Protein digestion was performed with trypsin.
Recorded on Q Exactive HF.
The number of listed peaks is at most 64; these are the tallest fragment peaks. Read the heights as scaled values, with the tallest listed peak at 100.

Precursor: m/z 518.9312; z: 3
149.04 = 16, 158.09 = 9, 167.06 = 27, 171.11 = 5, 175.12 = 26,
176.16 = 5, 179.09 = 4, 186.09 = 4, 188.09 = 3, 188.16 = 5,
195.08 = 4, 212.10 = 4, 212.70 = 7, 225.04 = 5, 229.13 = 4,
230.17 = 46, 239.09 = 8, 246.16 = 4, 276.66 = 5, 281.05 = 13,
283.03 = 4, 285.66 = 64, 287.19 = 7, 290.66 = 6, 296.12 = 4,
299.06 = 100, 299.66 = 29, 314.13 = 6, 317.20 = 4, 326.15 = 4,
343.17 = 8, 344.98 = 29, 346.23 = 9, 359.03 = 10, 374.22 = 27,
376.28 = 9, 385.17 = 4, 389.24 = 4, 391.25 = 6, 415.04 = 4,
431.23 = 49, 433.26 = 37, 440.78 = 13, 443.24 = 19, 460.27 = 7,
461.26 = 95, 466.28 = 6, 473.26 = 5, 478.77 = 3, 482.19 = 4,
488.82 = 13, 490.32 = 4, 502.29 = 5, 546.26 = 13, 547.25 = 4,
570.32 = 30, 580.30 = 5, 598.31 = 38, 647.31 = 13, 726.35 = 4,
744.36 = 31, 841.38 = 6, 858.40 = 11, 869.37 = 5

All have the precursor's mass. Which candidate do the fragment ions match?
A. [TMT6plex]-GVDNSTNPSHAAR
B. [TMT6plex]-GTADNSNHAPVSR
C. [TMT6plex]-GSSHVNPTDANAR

C

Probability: 0.99
Fragment assignments: 175.12 (y1), 246.16 (y2), 431.23 (y4), 546.26 (y5), 647.31 (y6), 744.36 (y7), 858.40 (y8), 287.19 (b1), 374.22 (b2), 461.26 (b3), 598.31 (b4), 299.66 (b4²⁺), 158.09 (y1-NH3), 229.13 (y2-NH3), 343.17 (y3-NH3), 726.35 (y7-H2O), 841.38 (y8-NH3), 443.24 (b3-H2O), 580.30 (b4-H2O), 290.66 (b4-H2O²⁺), 346.23 (a2), 433.26 (a3), 570.32 (a4), 186.09 (int(AN)), 212.10 (int(NP)), 296.12 (int(PTD-H2O)), 314.13 (int(PTD)), 385.17 (int(PTDA)), 230.17 (cleaved tag)